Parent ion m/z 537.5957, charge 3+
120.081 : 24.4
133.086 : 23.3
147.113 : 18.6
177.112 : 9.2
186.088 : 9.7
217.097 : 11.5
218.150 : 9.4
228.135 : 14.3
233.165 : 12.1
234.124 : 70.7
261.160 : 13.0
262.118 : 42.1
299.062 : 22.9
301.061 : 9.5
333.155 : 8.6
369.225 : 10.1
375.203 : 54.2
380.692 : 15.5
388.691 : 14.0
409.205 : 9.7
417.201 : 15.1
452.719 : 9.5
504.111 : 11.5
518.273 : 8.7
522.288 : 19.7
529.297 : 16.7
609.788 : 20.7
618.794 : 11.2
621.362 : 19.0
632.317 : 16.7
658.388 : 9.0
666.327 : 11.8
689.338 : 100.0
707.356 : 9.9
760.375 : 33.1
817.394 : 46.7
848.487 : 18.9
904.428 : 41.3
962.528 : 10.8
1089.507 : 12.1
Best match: NFIFGQSGAGNNWAK
Estimated confidence: 99%
Also possible: none
Mods: none; Calculated mass: 1609.7637 Da; Error: +0.9 ppm; Share of listed intensity explained: 72%; Protein match: Tubulin beta-3 chain (TUBB3, Q13509); Protein positions: 89-103; Species: Homo sapiens; Neutral mass: 1609.765 Da
Ions assigned:
120.081 : 24.4 immonium F
133.086 : 23.3 ?
147.113 : 18.6 y1
177.112 : 9.2 ?
186.088 : 9.7 int GQ
217.097 : 11.5 ?
218.150 : 9.4 y2
228.135 : 14.3 ?
233.165 : 12.1 int FI-CO
234.124 : 70.7 a2
261.160 : 13.0 int FI
262.118 : 42.1 b2
299.062 : 22.9 ?
301.061 : 9.5 ?
333.155 : 8.6 int FGQ
369.225 : 10.1 ?
375.203 : 54.2 b3
380.692 : 15.5 y7++
388.691 : 14.0 ?
409.205 : 9.7 y8++
417.201 : 15.1 ?
452.719 : 9.5 y9++
504.111 : 11.5 ?
518.273 : 8.7 y4
522.288 : 19.7 ?
529.297 : 16.7 ?
609.788 : 20.7 y12-H2O++
618.794 : 11.2 y12++
621.362 : 19.0 ?
632.317 : 16.7 y5
658.388 : 9.0 ?
666.327 : 11.8 y13-H2O++
689.338 : 100.0 y6
707.356 : 9.9 b6
760.375 : 33.1 y7
817.394 : 46.7 y8
848.487 : 18.9 ?
904.428 : 41.3 y9
962.528 : 10.8 ?
1089.507 : 12.1 y11

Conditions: Origin (species): Homo sapiens. Ions fragmented via HCD.